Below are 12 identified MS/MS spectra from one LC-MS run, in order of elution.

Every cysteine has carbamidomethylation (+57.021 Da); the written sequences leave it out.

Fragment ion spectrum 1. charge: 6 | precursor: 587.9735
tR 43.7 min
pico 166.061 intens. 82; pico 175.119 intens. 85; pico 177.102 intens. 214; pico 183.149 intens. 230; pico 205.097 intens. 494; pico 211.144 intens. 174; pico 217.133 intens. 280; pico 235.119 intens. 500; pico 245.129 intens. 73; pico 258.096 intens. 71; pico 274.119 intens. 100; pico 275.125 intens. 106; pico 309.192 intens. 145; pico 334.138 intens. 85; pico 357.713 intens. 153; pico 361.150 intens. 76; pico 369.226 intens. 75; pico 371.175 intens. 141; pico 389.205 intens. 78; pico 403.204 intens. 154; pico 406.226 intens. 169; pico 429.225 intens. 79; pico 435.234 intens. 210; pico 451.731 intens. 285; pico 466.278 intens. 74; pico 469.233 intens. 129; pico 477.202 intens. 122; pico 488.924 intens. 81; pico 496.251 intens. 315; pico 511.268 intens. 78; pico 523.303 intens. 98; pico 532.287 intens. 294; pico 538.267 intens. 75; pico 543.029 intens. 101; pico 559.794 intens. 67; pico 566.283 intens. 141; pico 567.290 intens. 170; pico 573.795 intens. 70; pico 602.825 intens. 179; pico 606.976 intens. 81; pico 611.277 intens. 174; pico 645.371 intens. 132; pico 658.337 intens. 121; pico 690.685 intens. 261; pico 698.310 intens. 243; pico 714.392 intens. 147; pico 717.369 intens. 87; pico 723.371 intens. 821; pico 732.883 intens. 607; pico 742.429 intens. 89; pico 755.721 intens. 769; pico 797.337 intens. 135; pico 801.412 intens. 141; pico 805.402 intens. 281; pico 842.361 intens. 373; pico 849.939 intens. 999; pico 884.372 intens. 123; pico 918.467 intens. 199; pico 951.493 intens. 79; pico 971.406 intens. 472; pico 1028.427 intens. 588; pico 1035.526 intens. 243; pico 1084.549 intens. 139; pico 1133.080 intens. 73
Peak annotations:
ion	m/z
y(1) +R	175.119
y(3) +PP	369.226
y(4) +P	466.278
y(5) +G	523.303
y(9)	951.493
y(11)++ +PR	602.825
y(13)++ +PY	732.883
y(13)+++	488.924
y(14)++ +H	801.412
y(15)++ +P	849.939
y(16)++ +H	918.467
y(17)+++ +H	658.337
y(18)++ +P	1035.526
y(18)+++	690.685
b(2) +IP	211.144
b(6)	645.371
b(7) +P	742.429
b(29)+++	1084.549
a(2)	183.149
int. PLC	371.175
int. PPPH	429.225
int. PSIH	435.234
int. PPHH	469.233
int. PPSIH	532.287
int. PPPHH	566.283
Likeliest peptide: IPPSIHPLCPFPPPHHPHPYPRPHGHGPPPR [almost certain]
Mods: only the fixed ones
Precursor neutral mass: 3521.797 Da

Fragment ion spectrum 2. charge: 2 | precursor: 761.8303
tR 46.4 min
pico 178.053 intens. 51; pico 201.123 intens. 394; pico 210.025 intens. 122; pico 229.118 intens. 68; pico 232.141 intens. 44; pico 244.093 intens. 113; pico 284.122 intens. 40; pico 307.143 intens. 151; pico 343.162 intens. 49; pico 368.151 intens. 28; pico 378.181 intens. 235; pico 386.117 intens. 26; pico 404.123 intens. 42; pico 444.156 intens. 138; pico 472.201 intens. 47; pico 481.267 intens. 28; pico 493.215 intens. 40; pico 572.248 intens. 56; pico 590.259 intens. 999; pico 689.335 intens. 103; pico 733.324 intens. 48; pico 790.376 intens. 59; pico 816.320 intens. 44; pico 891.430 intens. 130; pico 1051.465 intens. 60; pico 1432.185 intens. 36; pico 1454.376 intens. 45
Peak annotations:
ion	m/z
y(2) +CK	307.143
y(3) +A	378.181
y(4) +D	493.215
y(5) +P	590.259
y(6) +V	689.335
y(7) +T	790.376
y(8) +T	891.430
y(9) +C	1051.465
b(2) +DI	229.118
b(3) +N	343.162
b(4) +E	472.201
y(5)-H2O	572.248
b(7)-H2O	816.320
a(2)	201.123
int. NE	244.093
int. NEC-H2O	386.117
int. NEC	404.123
int. PDAC	444.156
Likeliest peptide: DINECTTVPDACK [almost certain]
Mods: only the fixed ones
Precursor neutral mass: 1521.646 Da

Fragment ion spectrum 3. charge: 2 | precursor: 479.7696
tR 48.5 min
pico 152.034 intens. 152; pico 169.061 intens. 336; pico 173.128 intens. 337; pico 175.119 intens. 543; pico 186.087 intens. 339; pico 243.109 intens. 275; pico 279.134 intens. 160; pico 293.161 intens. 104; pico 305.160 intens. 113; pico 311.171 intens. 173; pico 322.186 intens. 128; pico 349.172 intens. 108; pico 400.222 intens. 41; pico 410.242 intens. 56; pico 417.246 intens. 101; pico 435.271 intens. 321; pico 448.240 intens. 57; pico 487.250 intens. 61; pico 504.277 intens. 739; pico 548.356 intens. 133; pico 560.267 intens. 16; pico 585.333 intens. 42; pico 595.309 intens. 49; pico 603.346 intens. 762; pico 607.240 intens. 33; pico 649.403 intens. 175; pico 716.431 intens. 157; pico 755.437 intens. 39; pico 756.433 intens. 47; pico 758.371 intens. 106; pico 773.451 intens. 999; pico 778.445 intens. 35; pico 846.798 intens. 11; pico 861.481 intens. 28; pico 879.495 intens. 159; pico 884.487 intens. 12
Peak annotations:
ion	m/z
y(1) +R	175.119
y(3) +LE	417.246
y(4) +S	504.277
y(5) +V	603.346
y(6) +L	716.431
y(7) +G	773.451
b(2) +GQ	186.087
b(3) +G	243.109
y(3)-NH3	400.222
y(4)-NH3	487.250
y(5)-H2O	585.333
y(7)-H2O	755.437
y(8)-NH3	884.487
b(2)-NH3	169.061
Likeliest peptide: GQGLVSLER [almost certain]
Mods: none
Precursor neutral mass: 957.525 Da
Probable co-eluting peptide: VSNKETETIIFR (3+), giving y(2) 322.186, y(3) 435.271, y(4) 548.356, y(5) 649.403, y(6) 778.445, y(7) 879.495

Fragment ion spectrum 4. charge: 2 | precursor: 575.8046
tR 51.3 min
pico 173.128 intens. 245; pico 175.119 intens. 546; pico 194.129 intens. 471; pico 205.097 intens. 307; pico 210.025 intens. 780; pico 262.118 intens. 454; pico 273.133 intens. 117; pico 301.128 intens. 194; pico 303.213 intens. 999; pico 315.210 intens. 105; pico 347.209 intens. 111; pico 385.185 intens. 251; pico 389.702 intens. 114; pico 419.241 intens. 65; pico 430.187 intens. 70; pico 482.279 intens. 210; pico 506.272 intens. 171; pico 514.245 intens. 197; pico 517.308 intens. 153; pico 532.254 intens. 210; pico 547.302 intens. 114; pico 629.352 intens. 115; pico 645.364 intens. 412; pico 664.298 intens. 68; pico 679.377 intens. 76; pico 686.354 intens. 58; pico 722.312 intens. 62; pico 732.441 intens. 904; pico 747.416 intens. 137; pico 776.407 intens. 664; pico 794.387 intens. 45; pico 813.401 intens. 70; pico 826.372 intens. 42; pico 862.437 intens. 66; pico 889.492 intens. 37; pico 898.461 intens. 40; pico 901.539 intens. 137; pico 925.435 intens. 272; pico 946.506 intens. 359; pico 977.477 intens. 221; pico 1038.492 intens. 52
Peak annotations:
ion	m/z
y(1) +R	175.119
y(2) +K	303.213
y(4) +VD	517.308
y(5) +Q	645.364
y(6) +M	776.407
y(7) +L	889.492
y(8) +G	946.506
b(2) +GF	205.097
b(3) +G	262.118
Likeliest peptide: GFGLMQVDKR [almost certain]
Mods: none
Precursor neutral mass: 1149.595 Da

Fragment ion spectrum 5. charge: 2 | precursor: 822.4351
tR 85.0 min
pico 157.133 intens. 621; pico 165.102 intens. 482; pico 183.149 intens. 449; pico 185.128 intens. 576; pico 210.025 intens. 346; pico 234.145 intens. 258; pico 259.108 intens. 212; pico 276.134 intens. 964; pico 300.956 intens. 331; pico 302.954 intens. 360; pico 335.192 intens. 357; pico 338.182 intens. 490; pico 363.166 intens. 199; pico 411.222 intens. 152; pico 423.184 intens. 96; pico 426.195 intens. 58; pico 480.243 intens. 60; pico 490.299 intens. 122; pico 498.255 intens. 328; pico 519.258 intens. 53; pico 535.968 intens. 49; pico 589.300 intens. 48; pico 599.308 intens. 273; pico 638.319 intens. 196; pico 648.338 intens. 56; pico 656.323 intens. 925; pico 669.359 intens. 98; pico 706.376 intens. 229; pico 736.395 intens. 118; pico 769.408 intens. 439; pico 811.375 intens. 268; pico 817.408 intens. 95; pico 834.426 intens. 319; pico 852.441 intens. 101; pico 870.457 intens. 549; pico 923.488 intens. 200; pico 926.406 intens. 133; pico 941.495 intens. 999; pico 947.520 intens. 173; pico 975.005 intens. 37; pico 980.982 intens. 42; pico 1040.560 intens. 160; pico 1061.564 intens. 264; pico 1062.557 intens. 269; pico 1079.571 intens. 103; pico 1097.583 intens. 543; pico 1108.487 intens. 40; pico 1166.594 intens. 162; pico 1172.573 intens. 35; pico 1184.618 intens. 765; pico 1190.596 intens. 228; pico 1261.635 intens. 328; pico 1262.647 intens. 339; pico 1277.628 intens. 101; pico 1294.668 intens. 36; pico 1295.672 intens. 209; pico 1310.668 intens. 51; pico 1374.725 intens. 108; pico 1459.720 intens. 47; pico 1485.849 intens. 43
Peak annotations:
ion	m/z
y(2) +SK	234.145
y(3) +T	335.192
y(4) +Y	498.255
y(5) +T	599.308
y(6) +G	656.323
y(7) +L	769.408
y(8) +T	870.457
y(9) +A	941.495
y(10) +V	1040.560
y(11) +G	1097.583
y(12) +S	1184.618
b(2) +AI	185.128
y(4)-H2O	480.243
y(6)-H2O	638.319
y(8)-H2O	852.441
y(9)-H2O	923.488
y(11)-H2O	1079.571
y(12)-H2O	1166.594
y(13)-H2O	1294.668
a(2)	157.133
int. FQ	276.134
int. FQS	363.166
int. GTYT	423.184
Likeliest peptide: AIFQSGVATLGTYTSK [almost certain]
Mods: none
Precursor neutral mass: 1642.856 Da
Probable co-eluting peptide: VAPLAENLQSELTTR (2+), giving y(4) 490.299, y(6) 706.376, y(7) 834.426, y(8) 947.520, y(9) 1061.564, y(10) 1190.596, y(11) 1261.635, y(12) 1374.725

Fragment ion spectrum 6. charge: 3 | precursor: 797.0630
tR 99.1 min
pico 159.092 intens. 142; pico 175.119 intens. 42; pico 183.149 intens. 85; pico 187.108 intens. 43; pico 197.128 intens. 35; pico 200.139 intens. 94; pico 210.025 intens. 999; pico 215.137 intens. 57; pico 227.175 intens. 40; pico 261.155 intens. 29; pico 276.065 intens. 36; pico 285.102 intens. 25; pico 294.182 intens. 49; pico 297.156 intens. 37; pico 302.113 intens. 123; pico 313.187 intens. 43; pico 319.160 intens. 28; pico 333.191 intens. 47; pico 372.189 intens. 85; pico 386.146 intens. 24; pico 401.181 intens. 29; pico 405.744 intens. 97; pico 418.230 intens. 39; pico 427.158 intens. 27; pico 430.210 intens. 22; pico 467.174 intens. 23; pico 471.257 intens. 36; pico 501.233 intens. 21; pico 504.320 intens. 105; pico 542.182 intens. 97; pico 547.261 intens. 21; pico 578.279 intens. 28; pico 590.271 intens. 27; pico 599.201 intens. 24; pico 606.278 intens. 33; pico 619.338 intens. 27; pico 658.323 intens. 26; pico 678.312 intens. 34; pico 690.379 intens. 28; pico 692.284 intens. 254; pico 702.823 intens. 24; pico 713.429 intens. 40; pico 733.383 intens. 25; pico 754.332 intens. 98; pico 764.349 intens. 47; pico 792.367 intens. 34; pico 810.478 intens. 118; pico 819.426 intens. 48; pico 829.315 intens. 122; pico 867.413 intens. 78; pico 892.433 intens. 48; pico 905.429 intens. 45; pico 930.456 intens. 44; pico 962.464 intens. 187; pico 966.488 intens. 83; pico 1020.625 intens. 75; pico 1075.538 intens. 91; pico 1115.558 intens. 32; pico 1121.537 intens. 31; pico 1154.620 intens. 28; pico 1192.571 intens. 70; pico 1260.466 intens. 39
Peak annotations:
ion	m/z
y(3) +GDK	319.160
y(4) +V	418.230
y(5) +E	547.261
y(6) +M	678.312
y(7) +N	792.367
y(8) +L	905.429
y(9) +G	962.464
y(10) +L	1075.538
b(2) +M[Oxidation]H	285.102
b(7)	754.332
b(8) +L	867.413
Likeliest peptide: M[Oxidation]HGINGQLYGNLLGLNMEVGDK [almost certain]
Mods: oxidation on M1
Precursor neutral mass: 2388.167 Da

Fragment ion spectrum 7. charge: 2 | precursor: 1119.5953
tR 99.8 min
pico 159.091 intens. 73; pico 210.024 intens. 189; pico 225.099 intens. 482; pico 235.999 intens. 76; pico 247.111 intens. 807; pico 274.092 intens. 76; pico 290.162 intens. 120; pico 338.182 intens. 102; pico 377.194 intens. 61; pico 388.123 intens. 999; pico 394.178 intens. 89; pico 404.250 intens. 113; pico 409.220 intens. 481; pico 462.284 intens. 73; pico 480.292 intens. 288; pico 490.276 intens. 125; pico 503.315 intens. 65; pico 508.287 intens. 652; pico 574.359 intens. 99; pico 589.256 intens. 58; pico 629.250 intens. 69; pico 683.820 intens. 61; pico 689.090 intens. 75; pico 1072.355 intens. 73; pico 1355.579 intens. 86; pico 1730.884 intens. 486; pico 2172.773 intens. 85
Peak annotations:
ion	m/z
y(4)	404.250
y(5) +V	503.315
y(6) +A	574.359
y(16)	1730.884
b(2) +HS	225.099
b(3) +I	338.182
b(4) +A	409.220
b(5) +V	508.287
b(5)-H2O	490.276
a(5)	480.292
imm. W	159.091
Likeliest peptide: HSIAVPDSITTWEVQAVGISK [highly likely]
Mods: none
Precursor neutral mass: 2237.176 Da

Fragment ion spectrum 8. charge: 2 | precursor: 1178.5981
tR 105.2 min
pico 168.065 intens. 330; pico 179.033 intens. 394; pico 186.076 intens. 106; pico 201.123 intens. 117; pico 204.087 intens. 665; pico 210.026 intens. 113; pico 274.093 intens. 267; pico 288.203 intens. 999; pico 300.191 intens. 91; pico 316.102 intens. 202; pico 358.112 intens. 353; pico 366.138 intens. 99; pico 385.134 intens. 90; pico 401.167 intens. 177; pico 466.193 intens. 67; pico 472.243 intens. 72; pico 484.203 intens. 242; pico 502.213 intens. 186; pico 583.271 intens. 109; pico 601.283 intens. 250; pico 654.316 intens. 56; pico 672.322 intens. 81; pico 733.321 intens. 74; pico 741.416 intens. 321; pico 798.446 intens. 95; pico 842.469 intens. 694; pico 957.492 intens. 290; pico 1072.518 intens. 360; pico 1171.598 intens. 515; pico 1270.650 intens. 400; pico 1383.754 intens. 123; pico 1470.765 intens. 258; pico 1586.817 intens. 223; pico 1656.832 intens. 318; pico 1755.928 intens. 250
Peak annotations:
ion	m/z
y(2) +IR	288.203
y(7)	741.416
y(8) +T	842.469
y(9) +D	957.492
y(10) +D	1072.518
y(11) +V	1171.598
y(12) +V	1270.650
y(13) +L	1383.754
y(14) +S	1470.765
y(16) +AD	1656.832
y(17) +V	1755.928
b(4)	401.167
b(5) +T	502.213
b(6) +V	601.283
b(5)-H2O	484.203
b(6)-H2O	583.271
a(2)	201.123
int. TVV	300.191
Likeliest peptide: VEGDTVVADSLVVDDTPAAVDIR [almost certain]
Mods: none
Precursor neutral mass: 2355.182 Da

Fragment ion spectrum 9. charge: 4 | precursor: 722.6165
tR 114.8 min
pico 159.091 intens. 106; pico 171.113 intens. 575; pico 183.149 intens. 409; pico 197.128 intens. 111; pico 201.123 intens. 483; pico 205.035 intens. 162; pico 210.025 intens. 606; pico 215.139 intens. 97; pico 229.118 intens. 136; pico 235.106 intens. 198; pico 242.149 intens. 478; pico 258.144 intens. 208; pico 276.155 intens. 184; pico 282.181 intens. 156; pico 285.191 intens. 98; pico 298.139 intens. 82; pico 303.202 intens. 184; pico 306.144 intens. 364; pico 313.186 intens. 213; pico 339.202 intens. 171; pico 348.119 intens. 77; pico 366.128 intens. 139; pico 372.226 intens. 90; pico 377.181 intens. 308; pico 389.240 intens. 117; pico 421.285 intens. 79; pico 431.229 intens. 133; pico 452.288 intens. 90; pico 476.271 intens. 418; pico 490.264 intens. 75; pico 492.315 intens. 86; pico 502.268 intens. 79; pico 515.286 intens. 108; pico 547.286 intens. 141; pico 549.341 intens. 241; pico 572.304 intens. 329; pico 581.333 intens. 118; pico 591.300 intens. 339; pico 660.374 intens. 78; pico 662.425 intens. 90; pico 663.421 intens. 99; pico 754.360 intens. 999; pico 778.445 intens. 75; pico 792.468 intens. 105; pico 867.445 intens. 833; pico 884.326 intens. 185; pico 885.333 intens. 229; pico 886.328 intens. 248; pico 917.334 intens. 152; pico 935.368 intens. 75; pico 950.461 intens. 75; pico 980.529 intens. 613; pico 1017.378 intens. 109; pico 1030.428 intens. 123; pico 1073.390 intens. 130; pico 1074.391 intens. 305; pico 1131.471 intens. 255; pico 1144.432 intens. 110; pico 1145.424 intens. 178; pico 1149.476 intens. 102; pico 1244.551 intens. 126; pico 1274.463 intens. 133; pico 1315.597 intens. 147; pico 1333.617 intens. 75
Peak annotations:
ion	m/z
y(2) +EK	276.155
y(3) +L	389.240
y(4) +S	476.271
y(5) +D	591.300
y(6) +Y	754.360
y(7) +L	867.445
y(8) +I	980.529
b(2) +AV	171.113
b(3) +A	242.149
b(4) +A	313.186
b(6) +YA	547.286
b(7) +L	660.374
y(2)-H2O	258.144
a(4)	285.191
int. AAY	306.144
int. YDS-H2O	348.119
int. YDS	366.128
int. AAYA	377.181
Likeliest peptide: AVAAYALTLDDRDSMQSVILYDSLEK [highly likely]
Mods: none
Precursor neutral mass: 2886.437 Da

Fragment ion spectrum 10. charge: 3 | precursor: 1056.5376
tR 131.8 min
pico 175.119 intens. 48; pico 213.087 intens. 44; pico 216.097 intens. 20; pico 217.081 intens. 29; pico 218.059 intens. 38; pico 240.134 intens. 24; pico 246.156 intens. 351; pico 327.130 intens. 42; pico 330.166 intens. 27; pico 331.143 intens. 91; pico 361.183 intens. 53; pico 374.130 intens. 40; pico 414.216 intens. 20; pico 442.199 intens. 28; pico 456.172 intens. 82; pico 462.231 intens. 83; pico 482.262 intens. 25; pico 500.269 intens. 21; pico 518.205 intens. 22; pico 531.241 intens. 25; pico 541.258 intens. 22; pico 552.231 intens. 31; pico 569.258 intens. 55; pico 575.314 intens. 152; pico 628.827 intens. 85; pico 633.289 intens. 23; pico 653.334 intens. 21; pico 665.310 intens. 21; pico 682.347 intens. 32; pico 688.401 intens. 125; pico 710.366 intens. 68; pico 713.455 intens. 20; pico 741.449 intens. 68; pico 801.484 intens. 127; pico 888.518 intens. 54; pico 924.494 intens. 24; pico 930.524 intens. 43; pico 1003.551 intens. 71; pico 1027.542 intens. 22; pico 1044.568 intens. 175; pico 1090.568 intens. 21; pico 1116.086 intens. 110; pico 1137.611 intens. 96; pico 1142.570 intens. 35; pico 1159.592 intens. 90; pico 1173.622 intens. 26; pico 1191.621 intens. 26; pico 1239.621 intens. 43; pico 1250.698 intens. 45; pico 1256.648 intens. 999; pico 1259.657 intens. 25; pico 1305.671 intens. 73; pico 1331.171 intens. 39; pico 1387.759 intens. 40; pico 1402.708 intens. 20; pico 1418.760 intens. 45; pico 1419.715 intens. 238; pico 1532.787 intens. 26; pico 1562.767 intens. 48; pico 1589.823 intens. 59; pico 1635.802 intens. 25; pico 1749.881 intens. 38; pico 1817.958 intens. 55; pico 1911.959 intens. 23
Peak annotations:
ion	m/z
y(1) +R	175.119
y(2) +A	246.156
y(3) +D	361.183
y(4) +T	462.231
y(5) +L	575.314
y(6) +L	688.401
y(7) +L	801.484
y(8) +E	930.524
y(9) +N	1044.568
y(10) +D	1159.592
y(11) +P	1256.648
y(11)++	628.827
y(12) +Y	1419.715
y(12)++	710.366
y(13) +L	1532.787
y(14) +G	1589.823
b(7)	741.449
b(8) +F	888.518
b(9) +D	1003.551
b(10) +S	1090.568
b(11) +T	1191.621
b(12) +N	1305.671
b(12)++	653.334
b(13) +L	1418.760
b(15) +CG	1635.802
b(17) +LY	1911.959
y(9)-NH3	1027.542
y(10)-NH3	1142.570
y(11)-NH3	1239.621
b(11)-H2O	1173.622
a(7)	713.455
int. PD	213.087
int. TN	216.097
int. SE	217.081
int. CG	218.059
int. PDN	327.130
int. LSE	330.166
int. LCG	331.143
int. PDNE	456.172
int. PDNEL	569.258
Likeliest peptide: KIGLSELFDSTNLCGLYPDNELLLTDAR [almost certain]
Mods: only the fixed ones
Precursor neutral mass: 3166.591 Da

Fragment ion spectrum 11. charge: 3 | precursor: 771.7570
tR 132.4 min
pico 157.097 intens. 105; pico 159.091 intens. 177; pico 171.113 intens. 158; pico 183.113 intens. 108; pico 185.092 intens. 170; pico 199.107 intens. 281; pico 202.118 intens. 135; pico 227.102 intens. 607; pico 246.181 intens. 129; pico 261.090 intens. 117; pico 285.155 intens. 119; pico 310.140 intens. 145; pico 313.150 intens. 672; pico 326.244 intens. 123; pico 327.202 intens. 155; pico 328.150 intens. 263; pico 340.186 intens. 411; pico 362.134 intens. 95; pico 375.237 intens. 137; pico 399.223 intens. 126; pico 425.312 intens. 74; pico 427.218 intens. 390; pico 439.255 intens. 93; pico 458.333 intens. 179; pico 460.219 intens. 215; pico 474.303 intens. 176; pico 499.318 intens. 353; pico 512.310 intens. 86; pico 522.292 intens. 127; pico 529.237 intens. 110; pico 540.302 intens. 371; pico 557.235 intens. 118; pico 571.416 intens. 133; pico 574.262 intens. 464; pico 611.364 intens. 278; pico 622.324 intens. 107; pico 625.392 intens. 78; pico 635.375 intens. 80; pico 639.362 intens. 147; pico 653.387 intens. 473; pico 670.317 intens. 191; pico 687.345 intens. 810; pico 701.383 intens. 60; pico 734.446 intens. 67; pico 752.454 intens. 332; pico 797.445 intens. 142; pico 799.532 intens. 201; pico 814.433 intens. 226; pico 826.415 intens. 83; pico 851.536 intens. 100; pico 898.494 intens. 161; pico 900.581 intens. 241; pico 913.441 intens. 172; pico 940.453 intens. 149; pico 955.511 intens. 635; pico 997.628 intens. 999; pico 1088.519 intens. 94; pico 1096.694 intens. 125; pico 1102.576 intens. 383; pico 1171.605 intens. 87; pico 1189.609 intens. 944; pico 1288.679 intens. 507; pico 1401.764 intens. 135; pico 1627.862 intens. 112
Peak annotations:
ion	m/z
y(2) +VK	246.181
y(4) +LV	458.333
y(5) +L	571.416
y(7) +EV	799.532
y(8) +T	900.581
y(9) +P	997.628
y(9)++	499.318
y(10) +V	1096.694
b(3) +LNV	327.202
b(9)	1088.519
b(7)-NH3	826.415
b(8)-NH3	940.453
imm. W	159.091
Likeliest peptide: LNVQTTWNMEVPTEVLLVVK [highly likely]
Mods: none
Precursor neutral mass: 2312.249 Da

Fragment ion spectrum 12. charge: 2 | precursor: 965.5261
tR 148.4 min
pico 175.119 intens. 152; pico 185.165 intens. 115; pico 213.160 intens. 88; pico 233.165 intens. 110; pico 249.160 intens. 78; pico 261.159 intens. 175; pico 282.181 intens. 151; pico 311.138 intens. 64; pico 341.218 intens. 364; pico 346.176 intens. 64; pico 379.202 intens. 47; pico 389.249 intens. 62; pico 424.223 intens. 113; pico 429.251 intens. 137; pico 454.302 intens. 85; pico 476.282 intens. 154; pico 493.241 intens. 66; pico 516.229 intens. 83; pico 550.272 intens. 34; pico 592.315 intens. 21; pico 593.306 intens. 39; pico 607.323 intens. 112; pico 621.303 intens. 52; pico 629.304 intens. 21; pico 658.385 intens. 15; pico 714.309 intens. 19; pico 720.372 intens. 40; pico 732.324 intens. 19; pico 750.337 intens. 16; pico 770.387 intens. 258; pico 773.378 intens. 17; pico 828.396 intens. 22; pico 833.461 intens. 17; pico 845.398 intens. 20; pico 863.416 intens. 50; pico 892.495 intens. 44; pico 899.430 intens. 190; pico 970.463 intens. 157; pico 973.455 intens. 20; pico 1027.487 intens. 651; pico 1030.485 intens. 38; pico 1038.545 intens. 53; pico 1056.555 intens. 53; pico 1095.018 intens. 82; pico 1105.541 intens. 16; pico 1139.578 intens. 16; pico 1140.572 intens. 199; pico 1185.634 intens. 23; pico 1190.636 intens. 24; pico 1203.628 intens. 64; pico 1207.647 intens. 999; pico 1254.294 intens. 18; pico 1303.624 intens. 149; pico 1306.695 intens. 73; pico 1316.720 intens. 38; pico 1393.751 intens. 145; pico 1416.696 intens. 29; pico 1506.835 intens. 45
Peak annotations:
ion	m/z
y(1) +R	175.119
y(6)	658.385
y(8) +AY	892.495
y(11) +PAF	1207.647
y(12) +V	1306.695
y(13) +S	1393.751
y(14) +L	1506.835
b(2) +LF	261.159
b(3) +Y	424.223
b(9)	1038.545
y(11)-NH3	1190.636
a(2)	233.165
int. PAFAYA	621.303
Likeliest peptide: LFYLSVPAFAYAVIAER [almost certain]
Mods: none
Precursor neutral mass: 1929.038 Da

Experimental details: The sample derives from Salmo salar. Plasma diluted to 40 µg protein, in-solution trypsin digestion, ZipTip C18 cleanup; nanoLC on 50 cm Acclaim PepMap C18 coupled to Q Exactive, DDA top-10 HCD, label-free MS1 quantification with MaxQuant. The sample: material: blood plasma. Digestion of the proteins employed trypsin. Instrument used: Q Exactive.